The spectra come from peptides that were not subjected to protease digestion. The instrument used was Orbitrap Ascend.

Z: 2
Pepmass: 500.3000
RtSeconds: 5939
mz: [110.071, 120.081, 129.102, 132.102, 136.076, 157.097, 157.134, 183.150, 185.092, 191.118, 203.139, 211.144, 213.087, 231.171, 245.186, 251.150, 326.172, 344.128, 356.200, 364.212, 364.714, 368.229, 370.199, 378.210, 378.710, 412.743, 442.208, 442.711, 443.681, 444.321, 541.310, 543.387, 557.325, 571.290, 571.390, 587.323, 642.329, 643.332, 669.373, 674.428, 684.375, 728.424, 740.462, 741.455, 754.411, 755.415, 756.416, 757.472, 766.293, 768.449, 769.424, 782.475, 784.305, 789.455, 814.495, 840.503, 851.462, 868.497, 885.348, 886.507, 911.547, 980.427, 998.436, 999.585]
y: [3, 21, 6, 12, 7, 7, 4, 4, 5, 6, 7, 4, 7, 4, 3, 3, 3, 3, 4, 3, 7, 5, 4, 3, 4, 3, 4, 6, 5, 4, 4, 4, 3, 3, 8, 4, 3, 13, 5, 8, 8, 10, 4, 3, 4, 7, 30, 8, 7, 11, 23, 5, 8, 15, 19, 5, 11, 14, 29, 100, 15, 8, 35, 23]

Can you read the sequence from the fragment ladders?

In neutral form, the 2+ precursor at m/z 500.3000 has a mass of 998.585 Da.

y fragments, read from the C-terminus, starting with one water and one proton (19.018):
y1 132.102: +113.084 = L/I
y2 203.139: +71.037 = A
y4 444.321: +241.182 = tentatively K + L/I, order unknown
y5 543.387: +99.066 = V
y6 674.428: +131.041 = M
y7 789.455: +115.027 = D
y8 886.507: +97.052 = P
Final y -> MH+: 113.09 = L/I

Here is the b series, read from the N-terminus and starting from a proton (1.007):
b2 211.144: +210.137 = tentatively L/I + P, order unknown
b3 326.172: +115.028 = D
b(n) 684.375: +358.203 = a gap that this step does not resolve
b(n) 868.497: +184.122 = tentatively A + L/I, order unknown
Mass difference, last b ion to MH+ minus H2O: 113.09 = L/I

Across the two ladders, b 684.375 to the complement of y 444.321: 128.10 = K
Across the two ladders, b 684.375 to the complement of y 203.139: 113.09 = L/I

Answer: the peptide is LPDMVKIAL, with calculated mass 998.583 Da. Caveat: nothing in these steps tells L from I.

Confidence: 0.99
Ions assigned: 132.102 -> y1 | 183.150 -> a2 | 203.139 -> y2 | 211.144 -> b2 | 326.172 -> b3 | 344.128 -> internal PDM | 444.321 -> y4 | 543.387 -> y5 | 571.290 -> internal PDMVK | 674.428 -> y6 | 684.375 -> b6 | 789.455 -> y7 | 840.503 -> a8 | 868.497 -> b8 | 886.507 -> y8 | 999.585 -> precursor
Probable co-eluting peptide: SPGWVRLAL, 2+, precursor 499.79. Ions: 185.092 -> b2 | 571.390 -> y5 | 757.472 -> y6 | 814.495 -> y7 | 911.547 -> y8